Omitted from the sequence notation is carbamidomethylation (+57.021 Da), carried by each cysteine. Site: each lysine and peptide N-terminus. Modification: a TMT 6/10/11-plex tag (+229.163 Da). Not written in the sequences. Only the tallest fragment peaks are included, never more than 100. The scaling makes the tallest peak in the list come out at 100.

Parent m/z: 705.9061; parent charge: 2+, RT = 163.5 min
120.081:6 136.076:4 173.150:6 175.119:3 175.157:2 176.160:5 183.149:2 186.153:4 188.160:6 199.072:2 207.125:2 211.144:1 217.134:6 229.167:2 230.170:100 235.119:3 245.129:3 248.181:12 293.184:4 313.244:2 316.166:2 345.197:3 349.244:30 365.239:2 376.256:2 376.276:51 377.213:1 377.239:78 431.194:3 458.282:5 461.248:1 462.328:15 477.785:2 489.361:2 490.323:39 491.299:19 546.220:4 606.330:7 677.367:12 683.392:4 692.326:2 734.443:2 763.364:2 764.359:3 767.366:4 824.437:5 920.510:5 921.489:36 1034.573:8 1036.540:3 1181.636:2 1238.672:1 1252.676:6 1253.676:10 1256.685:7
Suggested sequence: FLPFADDK
Confidence: 0.99
Monoisotopic mass: 1409.7960 Da
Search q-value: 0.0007
Protein: X-ray repair cross-complementing protein 6 (XRCC6, P12956)
Organism: Homo sapiens
Measured neutral mass: 1409.798 Da
Cleavage: one end was not made by the enzyme
Residues the ladder does not order: none
Assignments:
* 376.28 = y1
* 491.30 = y2
* 606.33 = y3
* 677.37 = y4
* 824.44 = y5
* 921.49 = y6
* 461.25 = y6^2+
* 1034.57 = y7
* 377.24 = b1
* 490.32 = b2
* 734.44 = b4
* 920.51 = b6
* 349.24 = a1
* 462.33 = a2
* 183.15 = internal LP-CO
* 211.14 = internal LP
* 217.13 = internal PF-CO
* 245.13 = internal PF
* 316.17 = internal PFA
* 431.19 = internal PFAD
* 546.22 = internal PFADD
* 120.08 = Imm-F
* 230.17 = tag ion

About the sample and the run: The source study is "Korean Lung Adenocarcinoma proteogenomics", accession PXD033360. Biological source: Homo sapiens. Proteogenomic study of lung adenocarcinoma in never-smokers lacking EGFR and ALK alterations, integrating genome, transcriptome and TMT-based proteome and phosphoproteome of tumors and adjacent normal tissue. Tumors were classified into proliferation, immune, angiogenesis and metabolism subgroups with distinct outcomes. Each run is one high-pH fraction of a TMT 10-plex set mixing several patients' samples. Recorded for this sample: material: lung tissue; clinical group: never-smoker lung adenocarcinoma without EGFR or ALK alteration; extract: tryptic peptides, high-pH reversed-phase fraction, global proteome; fraction: 17. The digestion used trypsin. Tandem mass spectra were obtained on Q Exactive by means of HCD fragmentation.